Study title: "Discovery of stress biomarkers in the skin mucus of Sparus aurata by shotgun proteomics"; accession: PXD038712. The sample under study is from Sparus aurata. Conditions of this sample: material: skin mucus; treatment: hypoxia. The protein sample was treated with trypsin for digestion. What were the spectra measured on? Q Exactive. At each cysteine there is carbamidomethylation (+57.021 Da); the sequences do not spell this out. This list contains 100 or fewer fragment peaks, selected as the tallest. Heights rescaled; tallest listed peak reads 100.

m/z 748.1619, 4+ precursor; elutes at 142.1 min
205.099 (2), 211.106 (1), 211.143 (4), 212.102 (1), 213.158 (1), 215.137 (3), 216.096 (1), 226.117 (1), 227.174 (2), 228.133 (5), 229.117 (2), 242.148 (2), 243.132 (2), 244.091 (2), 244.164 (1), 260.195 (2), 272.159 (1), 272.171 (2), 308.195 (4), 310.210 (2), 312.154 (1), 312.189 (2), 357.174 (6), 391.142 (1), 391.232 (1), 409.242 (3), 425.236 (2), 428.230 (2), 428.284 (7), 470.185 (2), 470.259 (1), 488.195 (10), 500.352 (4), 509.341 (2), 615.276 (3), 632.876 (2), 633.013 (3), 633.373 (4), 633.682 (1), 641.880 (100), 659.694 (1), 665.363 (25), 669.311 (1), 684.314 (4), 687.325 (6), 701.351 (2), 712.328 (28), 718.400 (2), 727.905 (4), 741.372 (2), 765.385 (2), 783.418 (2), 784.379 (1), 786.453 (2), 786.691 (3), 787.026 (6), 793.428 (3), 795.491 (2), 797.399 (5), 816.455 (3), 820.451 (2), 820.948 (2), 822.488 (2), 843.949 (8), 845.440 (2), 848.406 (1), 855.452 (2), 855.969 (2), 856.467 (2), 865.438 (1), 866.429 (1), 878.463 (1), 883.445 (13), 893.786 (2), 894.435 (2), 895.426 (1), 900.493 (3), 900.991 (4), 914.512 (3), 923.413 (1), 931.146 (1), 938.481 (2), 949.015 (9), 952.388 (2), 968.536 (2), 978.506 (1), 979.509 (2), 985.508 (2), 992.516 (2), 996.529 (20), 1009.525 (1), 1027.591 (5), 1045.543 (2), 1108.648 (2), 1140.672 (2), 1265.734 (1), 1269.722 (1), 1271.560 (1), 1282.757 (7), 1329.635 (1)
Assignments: y11++ (641.88) | y18+++ (665.36) | b10 (996.53) | b9 (883.45) | internal PSSTD (488.20) | y17++ (949.02) | y15++ (843.95) | y11 (1282.76) | b7 (687.33) | y4 (500.35) | y11-NH3++ (633.37) | y5++ (308.20) | internal IP (211.14) | y16++ isotope (900.99) | y13++ (727.91) | y17+++ (633.01) | internal PITMGD (615.28) | internal IT (215.14) | internal PPIT (409.24) | y16++ (900.49) | y14++ (793.43) | internal PVI (310.21) | a10 (968.54) | internal LL (227.17) | internal PIT (312.19) | b18-NH3++ (894.44) | internal DPVI (425.24) | y11-H2O++ (632.88) | b10-NH3 (979.51) | a9 (855.45) | internal VI (213.16) | y11-NH3 (1265.73) | internal DPV (312.15) | b9-H2O (865.44) | b7-H2O (669.31) | b8 (784.38) | internal SSTD (391.14)
Putative peptide: AKPSSTDPVIPPITMGDPPIGFRDVLLR
Certainty: 0.90
Modified residues: none | Chemical formula: C135H221N35O39S | Calculated mass: 2988.6107 Da | Explained intensity: 62% | Bonds covered: 12 of 27 | Source protein: Pyruvate carboxylase (PC, A0A671YZ76) | Organism: Sparus aurata | Observed mass: 2988.618 Da